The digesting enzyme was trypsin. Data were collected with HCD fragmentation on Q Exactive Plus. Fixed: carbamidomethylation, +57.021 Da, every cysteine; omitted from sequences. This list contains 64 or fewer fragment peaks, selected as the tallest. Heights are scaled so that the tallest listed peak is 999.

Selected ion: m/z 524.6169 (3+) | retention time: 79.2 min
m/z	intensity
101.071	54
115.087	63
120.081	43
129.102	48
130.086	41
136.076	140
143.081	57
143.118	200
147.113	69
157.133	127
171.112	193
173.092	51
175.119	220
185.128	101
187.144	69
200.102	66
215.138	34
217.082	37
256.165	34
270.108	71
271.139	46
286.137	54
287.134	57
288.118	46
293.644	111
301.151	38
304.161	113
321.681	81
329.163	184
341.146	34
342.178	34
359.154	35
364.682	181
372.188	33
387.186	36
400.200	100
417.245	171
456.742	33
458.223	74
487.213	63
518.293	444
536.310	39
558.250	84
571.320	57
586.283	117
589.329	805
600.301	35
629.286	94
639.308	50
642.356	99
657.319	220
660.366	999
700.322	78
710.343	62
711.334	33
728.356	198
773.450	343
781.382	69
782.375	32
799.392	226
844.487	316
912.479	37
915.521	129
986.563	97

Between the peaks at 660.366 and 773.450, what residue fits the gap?
The match is leucine or isoleucine (L/I): gap 113.084, residue mass 113.084.

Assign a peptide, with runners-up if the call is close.
VADTAQAAALAATLER
Reliability: 99%

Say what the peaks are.
101.07 Q immonium; 115.09 int(AA-28); 143.08 int(AA); 143.12 a2; 157.13 int(AL-28); 171.11 b2; 173.09 int(TA); 175.12 y1; 185.13 int(AL); 187.14 int(TL-28); 200.10 int(AQ); 215.14 int(TL); 217.08 int(DT); 256.17 int(AAL); 270.11 int(ADT-18); 271.14 int(AQA); 286.14 b3; 287.13 y2-17; 288.12 int(ADT); 301.15 int(TAQ); 304.16 y2; 321.68 y6-18^2; 342.18 int(AQAA); 359.15 int(ADTA); 372.19 int(TAQA); 387.19 b4; 417.25 y3; 458.22 b5; 518.29 y4; 571.32 y5-18; 586.28 b6; 589.33 y5; 639.31 b7-18; 642.36 y6-18; 657.32 b7; 660.37 y6; 710.34 b8-18; 711.33 b8-17; 728.36 b8; 773.45 y7; 781.38 b9-18; 799.39 b9; 844.49 y8; 912.48 b10; 915.52 y9; 986.56 y10

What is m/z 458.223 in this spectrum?
The peak at m/z 458.223 belongs to b5, i.e. the first 5 residues (VADTA), charge 1+.

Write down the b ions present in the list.
b2, b3, b4, b5, b6, b7, b8, b9 and b10.

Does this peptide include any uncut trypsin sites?
None present.